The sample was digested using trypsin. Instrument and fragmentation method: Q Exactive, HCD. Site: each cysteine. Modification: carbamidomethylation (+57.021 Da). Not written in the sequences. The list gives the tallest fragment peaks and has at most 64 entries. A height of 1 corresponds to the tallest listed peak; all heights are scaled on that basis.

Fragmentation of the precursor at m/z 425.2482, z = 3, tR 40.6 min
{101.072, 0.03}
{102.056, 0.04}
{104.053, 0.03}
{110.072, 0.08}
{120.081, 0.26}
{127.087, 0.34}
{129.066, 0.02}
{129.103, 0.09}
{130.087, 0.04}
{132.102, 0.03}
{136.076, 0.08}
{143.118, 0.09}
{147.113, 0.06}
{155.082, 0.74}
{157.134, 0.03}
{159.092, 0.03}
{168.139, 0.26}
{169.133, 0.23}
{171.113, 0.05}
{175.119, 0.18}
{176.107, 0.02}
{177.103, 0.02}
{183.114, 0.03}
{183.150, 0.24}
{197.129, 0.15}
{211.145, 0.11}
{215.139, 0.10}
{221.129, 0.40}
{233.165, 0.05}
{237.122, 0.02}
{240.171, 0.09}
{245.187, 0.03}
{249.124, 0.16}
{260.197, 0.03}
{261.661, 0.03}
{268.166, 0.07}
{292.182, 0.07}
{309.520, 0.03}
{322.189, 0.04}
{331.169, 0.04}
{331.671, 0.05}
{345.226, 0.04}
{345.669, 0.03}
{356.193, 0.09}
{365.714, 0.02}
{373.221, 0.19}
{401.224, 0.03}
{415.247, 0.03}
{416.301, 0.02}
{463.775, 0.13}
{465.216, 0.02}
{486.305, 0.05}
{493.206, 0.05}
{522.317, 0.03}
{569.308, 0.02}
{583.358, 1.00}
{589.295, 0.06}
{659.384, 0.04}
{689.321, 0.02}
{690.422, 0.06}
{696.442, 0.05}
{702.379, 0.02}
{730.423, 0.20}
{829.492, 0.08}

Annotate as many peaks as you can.
102.06 is imm(E); 120.08 is imm(F); 175.12 is y_1; 221.13 is a_2; 249.12 is b_2; 268.17 is internal PVA; 309.52 is y_8³⁺; 365.71 is y_6²⁺; 415.25 is y_7²⁺; 416.30 is y_3; 463.78 is y_8²⁺; 659.38 is y_5; 730.42 is y_6; 829.49 is y_7

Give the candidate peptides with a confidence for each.
TFVPVANELKR
Probability: 99%